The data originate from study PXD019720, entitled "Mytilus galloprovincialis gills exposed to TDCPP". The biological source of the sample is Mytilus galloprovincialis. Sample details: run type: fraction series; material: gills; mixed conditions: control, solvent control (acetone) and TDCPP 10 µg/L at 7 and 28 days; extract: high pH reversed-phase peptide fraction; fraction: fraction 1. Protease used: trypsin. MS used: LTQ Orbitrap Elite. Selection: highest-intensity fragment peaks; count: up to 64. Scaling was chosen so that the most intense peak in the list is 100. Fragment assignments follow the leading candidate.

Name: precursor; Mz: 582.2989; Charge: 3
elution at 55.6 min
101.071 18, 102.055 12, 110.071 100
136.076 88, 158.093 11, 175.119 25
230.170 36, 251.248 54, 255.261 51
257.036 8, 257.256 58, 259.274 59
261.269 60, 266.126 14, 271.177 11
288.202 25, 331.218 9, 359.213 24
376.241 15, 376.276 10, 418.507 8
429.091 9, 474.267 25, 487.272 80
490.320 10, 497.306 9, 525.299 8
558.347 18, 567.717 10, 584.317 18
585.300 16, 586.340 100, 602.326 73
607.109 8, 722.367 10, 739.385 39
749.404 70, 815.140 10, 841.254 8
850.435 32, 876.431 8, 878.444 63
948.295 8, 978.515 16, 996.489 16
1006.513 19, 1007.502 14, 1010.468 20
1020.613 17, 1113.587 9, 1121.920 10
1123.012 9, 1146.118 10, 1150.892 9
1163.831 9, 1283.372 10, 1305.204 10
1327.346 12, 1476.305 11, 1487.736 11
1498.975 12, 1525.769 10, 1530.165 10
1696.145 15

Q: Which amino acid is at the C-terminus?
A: R = arginine.

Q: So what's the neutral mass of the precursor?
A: 1743.875 Da, calculated as (m/z − 1.00728) × 3.

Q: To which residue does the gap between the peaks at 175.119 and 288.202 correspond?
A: Spacing 113.083 -> leucine or isoleucine (L/I), residue mass 113.084.

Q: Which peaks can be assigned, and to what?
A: y1 = 175.119, y2 = 288.202, y4 = 474.267, y5 = 602.326, y6 = 739.385, y8 = 996.489, b1 = 359.213, b2 = 487.272, b3 = 586.340, b4 = 749.404, b5 = 878.444, b6 = 1006.513, y1-NH3 = 158.093, y2-NH3 = 271.177, y5-H2O = 584.317, y5-NH3 = 585.300, a1 = 331.218, a3 = 558.347, a6 = 978.515, internal QH = 266.126, imm(Q) = 101.071, imm(E) = 102.055, imm(H) = 110.071, imm(Y) = 136.076, intact tag = 230.170

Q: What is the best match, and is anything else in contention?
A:
* [TMT6plex]-EQVYEQHQGELR 99%

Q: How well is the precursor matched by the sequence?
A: Calculation gives m/z 582.2987, hence an error of +0.3 ppm.

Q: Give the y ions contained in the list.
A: y1, y2, y4, y5, y6 and y8.

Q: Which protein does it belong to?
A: Rho GTPase-activating protein 5 (MGAL_10B048905, A0A8B6EHE7), residues 477 to 488.